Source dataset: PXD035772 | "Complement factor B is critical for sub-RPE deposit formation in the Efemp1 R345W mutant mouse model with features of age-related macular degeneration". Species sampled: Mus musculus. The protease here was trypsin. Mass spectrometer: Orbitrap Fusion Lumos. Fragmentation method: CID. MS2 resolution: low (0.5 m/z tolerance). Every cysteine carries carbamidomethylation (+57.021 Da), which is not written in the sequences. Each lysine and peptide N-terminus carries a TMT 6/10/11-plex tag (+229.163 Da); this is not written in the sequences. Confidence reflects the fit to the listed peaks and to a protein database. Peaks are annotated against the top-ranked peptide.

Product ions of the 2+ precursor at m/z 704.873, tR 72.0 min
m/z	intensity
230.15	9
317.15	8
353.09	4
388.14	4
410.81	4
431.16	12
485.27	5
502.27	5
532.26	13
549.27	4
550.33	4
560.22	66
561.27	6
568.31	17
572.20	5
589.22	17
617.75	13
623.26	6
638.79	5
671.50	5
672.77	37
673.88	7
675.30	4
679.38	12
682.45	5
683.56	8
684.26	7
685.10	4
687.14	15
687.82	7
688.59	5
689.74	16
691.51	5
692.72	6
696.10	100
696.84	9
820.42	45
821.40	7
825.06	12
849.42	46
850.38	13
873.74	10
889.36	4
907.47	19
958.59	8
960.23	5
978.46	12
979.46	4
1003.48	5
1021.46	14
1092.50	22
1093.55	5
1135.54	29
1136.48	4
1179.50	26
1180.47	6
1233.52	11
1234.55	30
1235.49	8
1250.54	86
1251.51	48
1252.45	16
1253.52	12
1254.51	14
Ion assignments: {"388.14": "y3 +NVR", "502.27": "y4 +N", "589.22": "y5 +S", "849.42": "y7 +FL", "978.46": "y8 +E", "1092.50": "y9 +N", "317.15": "b1 +S", "431.16": "b2 +N", "560.22": "b3 +E", "820.42": "b5 +FL", "907.47": "b6 +S", "1021.46": "b7 +N", "1135.54": "b8 +N", "1234.55": "b9 +V", "485.27": "y4-17", "572.20": "y5-17", "684.26": "y6-18", "889.36": "b6-18", "1003.48": "b7-18", "532.26": "a3", "679.38": "a4", "696.10": "parent-18(2+)", "696.84": "parent-17(2+)", "561.27": "b3 M+1", "821.40": "b5 M+1", "850.38": "y7 M+1", "979.46": "y8 M+1", "1093.55": "y9 M+1", "1136.48": "b8 M+1", "1235.49": "b9 M+1"}
Likeliest peptide: SNEFLSNNVR
Confidence: confident
Elemental formula: C57[13C]4H98N17[15N]O20; Calculated monoisotopic mass: 1407.7309 Da; Share of listed intensity explained: 55%; Cleavages seen: 8 of 9; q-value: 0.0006; Neutral mass: 1407.731 Da; Order taken from the database: F4-L5